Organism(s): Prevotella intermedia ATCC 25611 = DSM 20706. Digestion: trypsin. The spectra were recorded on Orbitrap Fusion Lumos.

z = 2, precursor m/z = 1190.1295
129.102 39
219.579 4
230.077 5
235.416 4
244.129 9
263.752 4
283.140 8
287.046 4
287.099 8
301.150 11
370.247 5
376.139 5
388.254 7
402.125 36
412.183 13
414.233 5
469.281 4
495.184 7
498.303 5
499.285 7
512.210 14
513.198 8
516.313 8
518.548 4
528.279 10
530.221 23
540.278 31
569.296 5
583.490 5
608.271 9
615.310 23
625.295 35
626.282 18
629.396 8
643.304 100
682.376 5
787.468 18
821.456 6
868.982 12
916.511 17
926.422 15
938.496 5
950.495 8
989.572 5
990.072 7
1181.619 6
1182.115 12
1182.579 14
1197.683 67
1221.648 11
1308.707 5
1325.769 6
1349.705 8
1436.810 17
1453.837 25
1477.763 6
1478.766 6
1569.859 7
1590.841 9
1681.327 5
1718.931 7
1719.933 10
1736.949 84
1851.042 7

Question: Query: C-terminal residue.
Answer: Lysine, K.

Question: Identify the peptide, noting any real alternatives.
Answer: {"DNGDKIPADQKPAIESALQQLK": "very strong"}

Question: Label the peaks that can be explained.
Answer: 388.254 (y(3)); 516.313 (y(4)); 629.396 (y(5)); 787.468 (y(7)); 916.511 (y(8)); 1197.683 (y(11)); 1325.769 (y(12)); 1453.837 (y(13)); 1736.949 (y(16)); 868.982 (y(16)++); 989.572 (y(18)++); 230.077 (b(2)); 287.099 (b(3)); 402.125 (b(4)); 530.221 (b(5)); 643.304 (b(6)); 926.422 (b(9)); 1182.579 (b(11)); 129.102 (y(1)-H2O); 370.247 (y(3)-H2O); 498.303 (y(4)-H2O); 499.285 (y(4)-NH3); 1436.810 (y(13)-NH3); 1718.931 (y(16)-H2O); 1719.933 (y(16)-NH3); 512.210 (b(5)-H2O); 513.198 (b(5)-NH3); 625.295 (b(6)-H2O); 626.282 (b(6)-NH3); 615.310 (a(6)); 1181.619 (precursor-NH3++); 244.129 (internal DK); 301.150 (internal GDK); 412.183 (internal PADQ); 414.233 (internal GDKI); 540.278 (internal PADQK); 569.296 (internal PAIESA); 990.072 (y(18)++ isotope); 1182.115 (precursor-NH3++ isotope)

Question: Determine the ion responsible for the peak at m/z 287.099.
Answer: m/z 287.099 is identified as b(3), representing the first 3 residues (DNG), charge 1+.

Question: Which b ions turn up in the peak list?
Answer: b2, b3, b4, b5, b6, b9 and b11.